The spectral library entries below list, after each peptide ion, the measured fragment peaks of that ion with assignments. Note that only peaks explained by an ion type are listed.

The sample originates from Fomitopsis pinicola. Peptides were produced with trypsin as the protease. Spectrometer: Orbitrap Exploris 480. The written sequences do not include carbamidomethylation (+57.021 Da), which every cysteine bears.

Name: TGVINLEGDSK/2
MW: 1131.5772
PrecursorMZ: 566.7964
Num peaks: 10
129.102 79 y1-H2O
147.113 35 y1
159.076 65 b2
234.144 46 y2
258.146 97 b3
406.187 58 y4
535.233 36 y5
648.310 34 y6
762.368 75 y7
875.449 100 y8
Estimated confidence: 0.99

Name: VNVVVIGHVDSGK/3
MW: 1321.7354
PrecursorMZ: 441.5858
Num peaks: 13
129.103 100 y1-H2O
130.087 22 y1-NH3
147.114 25 y1
186.124 43 a2
214.120 64 b2
291.170 20 y3
313.187 25 b3
350.177 26 y7++
406.717 16 y8++
456.250 19 y9++
699.343 48 y7
812.427 43 y8
1010.564 21 y10
Estimated confidence: 0.99